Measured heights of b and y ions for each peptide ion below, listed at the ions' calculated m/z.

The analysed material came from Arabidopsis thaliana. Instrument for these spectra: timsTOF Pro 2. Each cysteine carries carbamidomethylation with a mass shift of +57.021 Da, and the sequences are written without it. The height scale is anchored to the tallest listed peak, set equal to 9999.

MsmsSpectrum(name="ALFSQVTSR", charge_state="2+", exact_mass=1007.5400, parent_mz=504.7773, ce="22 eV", ms2=[(363.199, 9999, "y3"), (462.267, 7714, "y4"), (590.326, 8949, "y5"), (646.356, 6474, "b6"), (677.358, 8857, "y6"), (824.426, 6855, "y7")])

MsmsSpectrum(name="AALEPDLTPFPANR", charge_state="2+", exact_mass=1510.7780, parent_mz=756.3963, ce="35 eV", ms2=[(256.166, 9145, "b3"), (457.252, 6044, "y4"), (701.373, 5195, "y6"), (710.372, 3178, "b7"), (802.421, 7597, "y7"), (811.420, 9999, "b8"), (915.505, 4262, "y8"), (1030.532, 3257, "y9"), (1127.584, 8446, "y10"), (1256.627, 3257, "y11"), (1369.711, 3952, "y12")])

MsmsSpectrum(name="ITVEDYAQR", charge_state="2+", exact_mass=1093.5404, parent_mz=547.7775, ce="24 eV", ms2=[(303.178, 5893, "y2"), (537.278, 9999, "y4"), (652.305, 5000, "y5"), (781.348, 4523, "y6"), (880.416, 3571, "y7"), (981.464, 5239, "y8")])

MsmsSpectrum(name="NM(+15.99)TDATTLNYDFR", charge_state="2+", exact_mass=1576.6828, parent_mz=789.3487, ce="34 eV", ms2=[(262.086, 9999, "b2"), (322.187, 4077, "y2"), (437.214, 5478, "y3"), (478.160, 7323, "b4"), (549.197, 5288, "b5"), (600.278, 2420, "y4"), (714.321, 3950, "y5"), (827.405, 4841, "y6"), (864.377, 6625, "b8"), (928.452, 4714, "y7"), (1100.537, 5541, "y9"), (1215.564, 2549, "y10"), (1256.510, 2993, "b11"), (1316.612, 3567, "y11")])

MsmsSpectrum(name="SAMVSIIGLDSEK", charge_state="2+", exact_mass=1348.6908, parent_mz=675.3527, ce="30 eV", ms2=[(363.187, 3742, "y3"), (389.185, 6840, "b4"), (478.214, 8319, "y4"), (589.301, 3613, "b6"), (648.320, 7807, "y6"), (702.385, 9999, "b7"), (761.404, 1484, "y7"), (874.488, 3935, "y8"), (961.520, 4968, "y9"), (1060.589, 4646, "y10"), (1191.629, 6450, "y11")])

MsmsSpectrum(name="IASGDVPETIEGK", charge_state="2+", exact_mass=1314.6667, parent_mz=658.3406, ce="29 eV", ms2=[(333.177, 4394, "y3"), (444.209, 9999, "b5"), (543.277, 2380, "b6"), (547.309, 1977, "y5"), (676.351, 1684, "y6"), (773.404, 7104, "y7"), (872.472, 3955, "y8"), (1044.521, 2783, "y10"), (1131.553, 3772, "y11"), (1202.590, 3039, "y12")])

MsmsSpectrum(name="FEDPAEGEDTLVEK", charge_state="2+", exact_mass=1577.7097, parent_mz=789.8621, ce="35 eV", ms2=[(392.145, 9999, "b3"), (489.198, 6000, "b4"), (560.235, 4443, "b5"), (589.356, 4519, "y5"), (689.278, 8295, "b6"), (704.383, 8886, "y6"), (746.299, 8520, "b7"), (890.447, 7109, "y8"), (990.369, 9481, "b9"), (1019.489, 3554, "y9"), (1090.526, 4665, "y10"), (1187.579, 5039, "y11"), (1204.500, 7035, "b11"), (1302.606, 2593, "y12")])

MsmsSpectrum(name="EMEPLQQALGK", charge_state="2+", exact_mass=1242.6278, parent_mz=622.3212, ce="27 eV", ms2=[(390.133, 6337, "b3"), (516.314, 7177, "y5"), (644.373, 6640, "y6"), (757.457, 7177, "y7"), (854.509, 5727, "y8"), (856.387, 9999, "b7"), (983.552, 7402, "y9")])

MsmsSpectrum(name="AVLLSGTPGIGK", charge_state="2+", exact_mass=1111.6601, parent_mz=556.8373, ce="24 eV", ms2=[(284.197, 4755, "b3"), (397.281, 7802, "b4"), (471.293, 5668, "y5"), (484.313, 4206, "b5"), (629.362, 6401, "y7"), (716.394, 9999, "y8"), (796.456, 7074, "b9"), (829.478, 5366, "y9"), (942.562, 7197, "y10")])